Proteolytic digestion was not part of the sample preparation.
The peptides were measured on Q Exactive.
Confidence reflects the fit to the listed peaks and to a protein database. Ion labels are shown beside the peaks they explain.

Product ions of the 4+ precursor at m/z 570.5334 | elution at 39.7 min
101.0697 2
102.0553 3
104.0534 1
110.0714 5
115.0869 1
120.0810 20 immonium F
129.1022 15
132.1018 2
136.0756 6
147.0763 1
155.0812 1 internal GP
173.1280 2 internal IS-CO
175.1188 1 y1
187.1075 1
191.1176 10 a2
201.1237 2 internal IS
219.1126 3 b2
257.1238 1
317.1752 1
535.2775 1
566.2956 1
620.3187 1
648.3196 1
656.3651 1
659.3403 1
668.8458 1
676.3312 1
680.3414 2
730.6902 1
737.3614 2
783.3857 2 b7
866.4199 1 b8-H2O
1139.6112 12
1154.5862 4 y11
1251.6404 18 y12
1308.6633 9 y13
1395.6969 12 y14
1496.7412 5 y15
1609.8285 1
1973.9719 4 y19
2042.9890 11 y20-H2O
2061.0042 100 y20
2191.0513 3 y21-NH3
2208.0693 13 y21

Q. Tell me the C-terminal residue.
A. R (arginine).

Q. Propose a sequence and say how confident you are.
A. AFSSRSFTSGPGARISSSSFSR
How sure: 99%
Other possibilities: -

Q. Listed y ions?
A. y1, y11, y12, y13, y14, y15, y19, y20 and y21.

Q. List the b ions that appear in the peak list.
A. b2 and b7.

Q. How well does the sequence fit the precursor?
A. The calculated value is m/z 570.5345, and the resulting error is -2.0 ppm.

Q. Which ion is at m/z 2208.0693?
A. That peak, m/z 2208.0693, is y21: the last 21 residues (FSSRSFTSGPGARISSSSFSR), charge 1+.